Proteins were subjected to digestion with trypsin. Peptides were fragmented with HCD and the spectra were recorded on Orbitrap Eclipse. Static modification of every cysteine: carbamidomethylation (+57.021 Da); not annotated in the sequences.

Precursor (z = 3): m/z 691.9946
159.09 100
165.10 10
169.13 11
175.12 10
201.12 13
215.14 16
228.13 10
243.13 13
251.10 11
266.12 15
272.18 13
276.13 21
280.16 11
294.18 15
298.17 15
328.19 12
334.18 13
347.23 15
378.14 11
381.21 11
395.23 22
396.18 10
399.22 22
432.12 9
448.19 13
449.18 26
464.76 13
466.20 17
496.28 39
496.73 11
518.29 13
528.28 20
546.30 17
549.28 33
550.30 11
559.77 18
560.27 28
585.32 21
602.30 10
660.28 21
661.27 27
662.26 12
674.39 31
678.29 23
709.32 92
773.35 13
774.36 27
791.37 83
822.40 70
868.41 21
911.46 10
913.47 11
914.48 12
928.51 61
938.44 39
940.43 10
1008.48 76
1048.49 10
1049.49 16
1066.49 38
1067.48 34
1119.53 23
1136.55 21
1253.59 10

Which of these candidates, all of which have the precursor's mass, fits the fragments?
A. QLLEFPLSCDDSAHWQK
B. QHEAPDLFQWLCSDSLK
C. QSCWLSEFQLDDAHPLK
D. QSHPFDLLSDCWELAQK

B fits best.

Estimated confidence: confident
Matched peaks: 347.23 [y3 +SLK], 549.28 [y5 +SD], 709.32 [y6 +C], 822.40 [y7 +L], 1008.48 [y8 +W], 1136.55 [y9 +Q], 266.12 [b2 +QH], 466.20 [b4 +EA], 678.29 [b6 +PD], 791.37 [b7 +L], 396.18 [b7++], 938.44 [b8 +F], 1066.49 [b9 +Q], 1119.53 [y9-NH3], 559.77 [y9-H2O++], 378.14 [b3-NH3], 448.19 [b4-H2O], 449.18 [b4-NH3], 660.28 [b6-H2O], 661.27 [b6-NH3], 773.35 [b7-H2O], 774.36 [b7-NH3], 1048.49 [b9-H2O], 201.12 [int SL], 276.13 [int FQ], 159.09 [immonium W]